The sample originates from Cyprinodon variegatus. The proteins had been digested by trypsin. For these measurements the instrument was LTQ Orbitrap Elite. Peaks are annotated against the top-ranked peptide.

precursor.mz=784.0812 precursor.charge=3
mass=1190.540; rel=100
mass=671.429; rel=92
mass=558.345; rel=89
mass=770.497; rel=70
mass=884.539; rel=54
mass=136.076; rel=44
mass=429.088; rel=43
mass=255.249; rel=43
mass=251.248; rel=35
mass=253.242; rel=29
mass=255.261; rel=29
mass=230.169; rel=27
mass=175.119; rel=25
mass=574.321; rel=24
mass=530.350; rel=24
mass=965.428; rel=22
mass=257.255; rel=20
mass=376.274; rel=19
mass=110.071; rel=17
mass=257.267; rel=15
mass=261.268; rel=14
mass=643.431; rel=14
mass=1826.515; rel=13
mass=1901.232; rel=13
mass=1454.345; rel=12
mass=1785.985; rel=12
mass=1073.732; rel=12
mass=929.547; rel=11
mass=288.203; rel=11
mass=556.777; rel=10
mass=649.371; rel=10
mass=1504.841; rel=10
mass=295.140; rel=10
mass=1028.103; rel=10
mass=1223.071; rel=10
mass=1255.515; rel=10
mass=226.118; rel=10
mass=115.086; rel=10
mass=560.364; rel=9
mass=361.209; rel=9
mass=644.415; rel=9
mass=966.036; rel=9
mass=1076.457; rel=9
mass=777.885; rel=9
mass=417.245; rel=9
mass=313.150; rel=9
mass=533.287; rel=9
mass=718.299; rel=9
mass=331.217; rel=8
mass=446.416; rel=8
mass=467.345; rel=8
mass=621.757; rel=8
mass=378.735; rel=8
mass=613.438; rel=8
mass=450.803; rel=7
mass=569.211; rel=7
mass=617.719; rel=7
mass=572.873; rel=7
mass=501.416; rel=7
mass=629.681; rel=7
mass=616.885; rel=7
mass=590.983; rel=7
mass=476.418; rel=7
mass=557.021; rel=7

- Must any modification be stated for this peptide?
  Yes, list a TMT 6/10/11-plex tag on the N-terminus.

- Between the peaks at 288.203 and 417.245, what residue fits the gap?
  The residue matching the gap of 129.042 is glutamate (E), residue mass 129.043.

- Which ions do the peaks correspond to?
  y1 at 175.119; y2 at 288.203; y3 at 417.245; y8 at 965.428; y10 at 1190.540; b1 at 331.217; b3 at 558.345; b4 at 671.429; b5 at 770.497; b6 at 884.539; y9-NH3 at 1076.457; a3 at 530.350; a4 at 643.431; internal-PQ at 226.118; internal-PQS-H2O at 295.140; internal-PQS at 313.150; Y immonium at 136.076; cleaved tag at 230.169

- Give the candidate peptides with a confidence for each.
  [TMT6plex]-TNLIVNYLPQSMSQDELR, firm

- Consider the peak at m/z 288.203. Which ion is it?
  mz=288.203; ion=y2; description=the last 2 residues (LR), charge 1+

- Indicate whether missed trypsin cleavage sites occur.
  The peptide contains none.